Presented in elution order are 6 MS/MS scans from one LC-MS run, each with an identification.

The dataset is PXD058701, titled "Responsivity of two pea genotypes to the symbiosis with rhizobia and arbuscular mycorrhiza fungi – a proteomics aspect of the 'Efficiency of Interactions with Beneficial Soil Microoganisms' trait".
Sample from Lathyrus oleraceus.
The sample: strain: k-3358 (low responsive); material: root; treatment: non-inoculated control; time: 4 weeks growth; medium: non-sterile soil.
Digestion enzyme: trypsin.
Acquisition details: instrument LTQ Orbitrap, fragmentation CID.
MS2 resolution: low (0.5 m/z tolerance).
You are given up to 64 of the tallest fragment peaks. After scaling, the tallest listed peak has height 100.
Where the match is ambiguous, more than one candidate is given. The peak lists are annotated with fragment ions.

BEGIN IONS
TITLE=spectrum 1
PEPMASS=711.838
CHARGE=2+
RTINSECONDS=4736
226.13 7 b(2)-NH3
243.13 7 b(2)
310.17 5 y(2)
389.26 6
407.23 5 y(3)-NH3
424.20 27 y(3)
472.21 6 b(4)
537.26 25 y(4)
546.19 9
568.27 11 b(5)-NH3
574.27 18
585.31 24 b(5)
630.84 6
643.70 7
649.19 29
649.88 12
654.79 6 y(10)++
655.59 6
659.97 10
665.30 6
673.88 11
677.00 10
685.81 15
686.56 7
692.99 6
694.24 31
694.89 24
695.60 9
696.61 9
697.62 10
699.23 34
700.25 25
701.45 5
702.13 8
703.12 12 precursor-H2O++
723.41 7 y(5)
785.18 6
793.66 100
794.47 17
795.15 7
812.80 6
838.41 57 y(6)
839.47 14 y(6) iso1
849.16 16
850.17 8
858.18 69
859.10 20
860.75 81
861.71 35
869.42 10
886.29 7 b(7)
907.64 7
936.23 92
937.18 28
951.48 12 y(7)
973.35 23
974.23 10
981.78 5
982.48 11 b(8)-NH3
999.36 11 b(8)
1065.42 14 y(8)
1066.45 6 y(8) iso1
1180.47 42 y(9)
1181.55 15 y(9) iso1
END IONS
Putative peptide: NQDNIDWINYK 99%
Monoisotopic mass: 1421.6575 Da
Backbone bonds with an ion: 9 of 10
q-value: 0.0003

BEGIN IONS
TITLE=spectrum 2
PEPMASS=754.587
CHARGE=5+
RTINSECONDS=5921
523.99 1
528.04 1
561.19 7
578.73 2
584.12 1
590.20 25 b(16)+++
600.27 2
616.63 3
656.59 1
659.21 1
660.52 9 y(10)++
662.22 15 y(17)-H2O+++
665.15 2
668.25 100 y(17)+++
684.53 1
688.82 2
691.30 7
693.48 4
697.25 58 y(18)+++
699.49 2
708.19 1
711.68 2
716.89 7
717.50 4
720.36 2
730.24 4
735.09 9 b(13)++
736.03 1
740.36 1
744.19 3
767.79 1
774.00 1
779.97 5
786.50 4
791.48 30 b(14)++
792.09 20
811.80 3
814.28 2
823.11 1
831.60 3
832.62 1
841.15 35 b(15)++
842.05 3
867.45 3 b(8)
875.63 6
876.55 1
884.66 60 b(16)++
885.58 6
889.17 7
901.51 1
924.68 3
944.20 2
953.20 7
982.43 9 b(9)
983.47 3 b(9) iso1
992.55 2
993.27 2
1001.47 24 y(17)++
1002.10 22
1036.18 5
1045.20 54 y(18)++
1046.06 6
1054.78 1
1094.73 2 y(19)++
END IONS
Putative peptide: VVHGIDVFDPKFNIVSPGADQTIYFPYTETSRR 90%
Monoisotopic mass: 3767.8948 Da
Backbone bonds with an ion: 7 of 32
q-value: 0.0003

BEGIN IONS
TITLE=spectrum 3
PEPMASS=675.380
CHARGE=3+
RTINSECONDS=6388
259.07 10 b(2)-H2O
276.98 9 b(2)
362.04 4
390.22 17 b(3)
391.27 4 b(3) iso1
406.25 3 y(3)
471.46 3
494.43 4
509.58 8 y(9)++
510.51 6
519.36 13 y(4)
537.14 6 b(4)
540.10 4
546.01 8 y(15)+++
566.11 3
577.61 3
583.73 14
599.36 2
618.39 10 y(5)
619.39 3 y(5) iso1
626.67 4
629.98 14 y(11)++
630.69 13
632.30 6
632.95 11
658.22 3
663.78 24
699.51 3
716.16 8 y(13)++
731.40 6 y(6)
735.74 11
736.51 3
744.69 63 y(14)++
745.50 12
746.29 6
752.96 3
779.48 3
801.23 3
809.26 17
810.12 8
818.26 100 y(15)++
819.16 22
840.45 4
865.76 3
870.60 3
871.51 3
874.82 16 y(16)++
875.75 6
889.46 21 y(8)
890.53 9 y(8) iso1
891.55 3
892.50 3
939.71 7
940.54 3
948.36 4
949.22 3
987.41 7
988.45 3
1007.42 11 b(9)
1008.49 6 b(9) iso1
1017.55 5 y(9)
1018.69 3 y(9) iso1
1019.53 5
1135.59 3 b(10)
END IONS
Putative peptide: (+42.01)-SFLFGGDKIKGTLVLMQK 99%
Monoisotopic mass: 2023.1176 Da
Backbone bonds with an ion: 11 of 17
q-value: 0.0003
Source protein: Lipoxygenase (KIW84_045830, A0A9D4XK01)
Protein positions: 39-56

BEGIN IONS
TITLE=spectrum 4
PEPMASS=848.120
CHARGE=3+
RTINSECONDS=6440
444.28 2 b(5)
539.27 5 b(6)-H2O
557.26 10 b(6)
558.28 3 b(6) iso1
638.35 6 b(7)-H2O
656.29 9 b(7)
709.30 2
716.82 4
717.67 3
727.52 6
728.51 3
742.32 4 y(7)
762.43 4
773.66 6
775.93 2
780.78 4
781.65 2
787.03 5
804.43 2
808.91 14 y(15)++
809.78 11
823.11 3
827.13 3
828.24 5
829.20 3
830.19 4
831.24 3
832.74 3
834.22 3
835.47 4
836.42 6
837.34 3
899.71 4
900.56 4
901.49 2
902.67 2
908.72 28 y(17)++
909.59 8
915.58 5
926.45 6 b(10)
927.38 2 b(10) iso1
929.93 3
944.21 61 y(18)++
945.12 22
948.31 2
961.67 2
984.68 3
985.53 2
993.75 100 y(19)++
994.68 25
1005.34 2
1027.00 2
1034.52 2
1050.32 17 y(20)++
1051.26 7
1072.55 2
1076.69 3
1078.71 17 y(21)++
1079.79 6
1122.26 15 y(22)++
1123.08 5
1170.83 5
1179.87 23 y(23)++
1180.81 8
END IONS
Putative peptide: ALDSGIVAQAALDVFTVEPPAKDSK 90%
Monoisotopic mass: 2541.3326 Da
Backbone bonds with an ion: 9 of 24
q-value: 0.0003
Source protein: D-3-phosphoglycerate dehydrogenase (KIW84_065891, A0A9D4WGM7)
Protein positions: 292-316

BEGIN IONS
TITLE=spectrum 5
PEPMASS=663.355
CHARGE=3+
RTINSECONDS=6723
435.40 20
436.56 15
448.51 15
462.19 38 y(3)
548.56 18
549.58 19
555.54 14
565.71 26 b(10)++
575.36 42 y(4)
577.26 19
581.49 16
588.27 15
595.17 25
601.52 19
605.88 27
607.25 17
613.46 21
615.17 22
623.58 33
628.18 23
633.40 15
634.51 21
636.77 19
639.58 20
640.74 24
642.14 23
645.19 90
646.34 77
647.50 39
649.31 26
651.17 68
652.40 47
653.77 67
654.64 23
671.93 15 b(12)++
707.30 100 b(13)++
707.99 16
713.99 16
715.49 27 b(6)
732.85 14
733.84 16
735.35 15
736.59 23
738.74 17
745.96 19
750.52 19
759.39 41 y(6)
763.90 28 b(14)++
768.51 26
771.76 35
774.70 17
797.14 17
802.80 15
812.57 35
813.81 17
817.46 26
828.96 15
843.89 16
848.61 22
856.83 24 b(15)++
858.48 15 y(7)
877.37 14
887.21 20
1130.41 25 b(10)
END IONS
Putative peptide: LPNNYLTANEVIALWEK 90%
Monoisotopic mass: 1987.0415 Da
Backbone bonds with an ion: 7 of 16
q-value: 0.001

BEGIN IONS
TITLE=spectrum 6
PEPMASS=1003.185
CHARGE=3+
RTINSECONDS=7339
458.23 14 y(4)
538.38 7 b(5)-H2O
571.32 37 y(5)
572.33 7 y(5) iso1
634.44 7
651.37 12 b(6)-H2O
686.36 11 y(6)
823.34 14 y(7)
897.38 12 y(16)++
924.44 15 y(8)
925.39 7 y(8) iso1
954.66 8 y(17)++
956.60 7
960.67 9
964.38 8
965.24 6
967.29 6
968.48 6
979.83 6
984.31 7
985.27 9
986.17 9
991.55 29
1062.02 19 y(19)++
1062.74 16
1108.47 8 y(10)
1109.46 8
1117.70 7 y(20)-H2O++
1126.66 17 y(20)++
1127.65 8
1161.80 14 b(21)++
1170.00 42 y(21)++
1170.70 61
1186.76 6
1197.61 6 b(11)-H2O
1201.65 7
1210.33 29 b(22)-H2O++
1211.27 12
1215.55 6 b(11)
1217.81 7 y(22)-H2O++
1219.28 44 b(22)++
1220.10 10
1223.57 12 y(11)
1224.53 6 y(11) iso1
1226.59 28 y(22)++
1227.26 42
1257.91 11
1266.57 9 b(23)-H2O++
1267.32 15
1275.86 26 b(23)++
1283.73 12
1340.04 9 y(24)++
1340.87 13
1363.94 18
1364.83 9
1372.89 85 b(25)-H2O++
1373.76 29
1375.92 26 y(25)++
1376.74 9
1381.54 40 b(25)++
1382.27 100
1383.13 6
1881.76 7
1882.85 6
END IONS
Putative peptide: EKANLLSESQDILETIDLATHDIPDAR 99%
Monoisotopic mass: 3006.5146 Da
Backbone bonds with an ion: 16 of 26
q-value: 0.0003
Source protein: ATP synthase 24 kDa subunit, mitochondrial (KIW84_071369, A0A9D4VI41)
Protein positions: 179-205